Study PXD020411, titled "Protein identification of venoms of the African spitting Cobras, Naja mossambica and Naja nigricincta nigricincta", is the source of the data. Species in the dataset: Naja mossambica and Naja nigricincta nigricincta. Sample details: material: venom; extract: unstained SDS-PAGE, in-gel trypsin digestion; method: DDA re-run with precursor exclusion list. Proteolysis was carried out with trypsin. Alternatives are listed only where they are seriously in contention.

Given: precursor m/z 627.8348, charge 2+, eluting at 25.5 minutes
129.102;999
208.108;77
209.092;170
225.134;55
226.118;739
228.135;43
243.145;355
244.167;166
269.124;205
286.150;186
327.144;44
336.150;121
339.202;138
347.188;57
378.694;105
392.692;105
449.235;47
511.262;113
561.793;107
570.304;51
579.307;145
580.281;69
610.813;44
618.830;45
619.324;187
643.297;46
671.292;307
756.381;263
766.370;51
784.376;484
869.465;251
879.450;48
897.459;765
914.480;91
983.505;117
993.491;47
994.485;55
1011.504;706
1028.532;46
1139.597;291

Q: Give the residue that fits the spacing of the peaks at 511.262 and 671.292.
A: Subtraction gives 160.030, which matches the residue mass of cysteine (C) with carbamidomethylation (160.031).

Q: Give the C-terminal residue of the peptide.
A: Proline, P.

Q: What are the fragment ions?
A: y2 +KP = 244.17; b2 +ER = 286.15; b4 +PQ = 511.26; b5 +C(+57.02) = 671.29; b5^2 = 336.15; b6 +I = 784.38; b6^2 = 392.69; b7 +L = 897.46; b7^2 = 449.24; b8 +N = 1011.50; b9 +K = 1139.60; b9^2 = 570.30; b2-NH3 = 269.12; b5-H2O^2 = 327.14; b6-H2O = 766.37; b7-H2O = 879.45; b8-H2O = 993.49; b8-NH3 = 994.49; b9-NH3^2 = 561.79; a5 = 643.30; a6 = 756.38; a7 = 869.47; a8 = 983.51; p-H2O^2 = 618.83; p-NH3^2 = 619.32; int(PQ) = 226.12; int(LN) = 228.14; int(NK) = 243.15

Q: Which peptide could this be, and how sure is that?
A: ERPQC(+57.02)ILNKP (prob. 0.99)